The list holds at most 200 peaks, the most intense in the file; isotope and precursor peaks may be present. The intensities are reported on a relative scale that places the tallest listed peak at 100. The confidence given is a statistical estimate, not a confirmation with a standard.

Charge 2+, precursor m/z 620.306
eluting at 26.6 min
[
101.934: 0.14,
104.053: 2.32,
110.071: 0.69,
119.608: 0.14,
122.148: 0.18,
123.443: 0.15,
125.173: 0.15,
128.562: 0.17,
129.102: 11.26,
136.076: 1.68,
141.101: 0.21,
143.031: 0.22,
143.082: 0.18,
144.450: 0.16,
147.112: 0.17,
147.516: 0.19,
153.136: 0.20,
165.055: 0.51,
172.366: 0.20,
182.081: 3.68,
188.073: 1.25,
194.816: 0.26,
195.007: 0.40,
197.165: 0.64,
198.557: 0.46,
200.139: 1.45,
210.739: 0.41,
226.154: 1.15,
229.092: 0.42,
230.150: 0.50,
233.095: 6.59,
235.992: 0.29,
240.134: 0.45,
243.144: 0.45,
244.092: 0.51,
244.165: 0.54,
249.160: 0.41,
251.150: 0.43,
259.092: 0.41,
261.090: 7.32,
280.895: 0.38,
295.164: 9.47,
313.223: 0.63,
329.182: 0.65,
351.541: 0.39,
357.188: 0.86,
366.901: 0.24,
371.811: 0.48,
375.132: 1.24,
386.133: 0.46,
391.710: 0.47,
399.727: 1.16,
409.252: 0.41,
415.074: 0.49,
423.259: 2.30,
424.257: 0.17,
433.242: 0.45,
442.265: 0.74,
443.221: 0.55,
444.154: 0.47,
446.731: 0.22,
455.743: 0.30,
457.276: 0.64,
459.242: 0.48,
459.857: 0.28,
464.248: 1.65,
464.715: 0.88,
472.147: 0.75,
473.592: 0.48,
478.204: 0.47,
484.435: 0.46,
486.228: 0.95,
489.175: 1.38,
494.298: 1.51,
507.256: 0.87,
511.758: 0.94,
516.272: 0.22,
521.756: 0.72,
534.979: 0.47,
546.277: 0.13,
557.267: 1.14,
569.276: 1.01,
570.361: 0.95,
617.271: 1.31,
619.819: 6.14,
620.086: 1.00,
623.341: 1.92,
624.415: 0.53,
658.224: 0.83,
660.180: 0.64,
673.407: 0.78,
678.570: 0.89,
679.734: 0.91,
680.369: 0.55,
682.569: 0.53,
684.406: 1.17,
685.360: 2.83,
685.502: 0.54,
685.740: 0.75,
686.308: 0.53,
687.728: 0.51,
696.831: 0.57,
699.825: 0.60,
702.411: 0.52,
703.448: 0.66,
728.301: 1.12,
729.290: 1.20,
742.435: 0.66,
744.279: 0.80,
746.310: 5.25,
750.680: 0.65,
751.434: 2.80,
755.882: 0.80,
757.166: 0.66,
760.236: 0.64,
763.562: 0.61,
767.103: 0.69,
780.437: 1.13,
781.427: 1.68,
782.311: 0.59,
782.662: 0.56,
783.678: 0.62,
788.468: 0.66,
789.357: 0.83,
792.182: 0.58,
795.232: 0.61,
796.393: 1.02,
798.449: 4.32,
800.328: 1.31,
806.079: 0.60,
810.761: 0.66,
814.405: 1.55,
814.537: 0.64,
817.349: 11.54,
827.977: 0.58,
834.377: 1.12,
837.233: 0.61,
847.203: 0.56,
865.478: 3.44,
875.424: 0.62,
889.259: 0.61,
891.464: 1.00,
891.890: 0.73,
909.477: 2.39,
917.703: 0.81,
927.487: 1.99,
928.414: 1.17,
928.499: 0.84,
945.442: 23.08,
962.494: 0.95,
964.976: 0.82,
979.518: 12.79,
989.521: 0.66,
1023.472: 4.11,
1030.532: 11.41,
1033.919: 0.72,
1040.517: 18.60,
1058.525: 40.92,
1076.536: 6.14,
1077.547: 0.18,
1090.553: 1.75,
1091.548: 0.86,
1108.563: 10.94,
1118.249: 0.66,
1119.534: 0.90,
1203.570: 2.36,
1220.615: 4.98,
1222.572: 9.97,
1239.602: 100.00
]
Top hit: MENNKEAKLY - 0.99
Chemical formula: C53H86N14O18S; Calculated mass: 1238.5965 Da; Cleavages seen: 9 of 9; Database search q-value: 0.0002; Protein match: Condensin-2 complex subunit G2 (NCAPG2, Q86XI2); Residues: 637-646; Taxon: Homo sapiens; Precursor neutral mass: 1238.597 Da; Order taken from the database: none
Identified fragments: [(182.081, "y1"), (295.164, "y2"), (423.259, "y3"), (494.298, "y4"), (623.341, "y5"), (751.434, "y6"), (865.478, "y7"), (433.242, "y7(2+)"), (979.518, "y8"), (1108.563, "y9"), (261.090, "b2"), (375.132, "b3"), (489.175, "b4"), (617.271, "b5"), (746.310, "b6"), (817.349, "b7"), (945.442, "b8"), (1058.525, "b9"), (962.494, "y8-NH3"), (1090.553, "y9-H2O"), (546.277, "y9-NH3(2+)"), (472.147, "b4-NH3"), (728.301, "b6-H2O"), (729.290, "b6-NH3"), (800.328, "b7-NH3"), (928.414, "b8-NH3"), (464.715, "b8-NH3(2+)"), (1040.517, "b9-H2O"), (233.095, "a2"), (789.357, "a7"), (1030.532, "a9"), (1239.602, "precursor"), (200.139, "internal AK"), (229.092, "internal NN"), (243.144, "internal NK"), (244.092, "internal EN"), (313.223, "internal AKL"), (329.182, "internal KEA"), (357.188, "internal NNK"), (442.265, "internal EAKL"), (443.221, "internal NKEA"), (457.276, "internal KEAK"), (486.228, "internal ENNK"), (104.053, "imm M"), (136.076, "imm Y"), (1091.548, "y9-H2O isotope")]

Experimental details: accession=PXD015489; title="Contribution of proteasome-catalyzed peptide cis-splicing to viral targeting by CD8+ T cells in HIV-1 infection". Sample source (organism): Homo sapiens. Data were acquired on peptides that had not been treated with a protease. Note that the instrument was Orbitrap Fusion Lumos.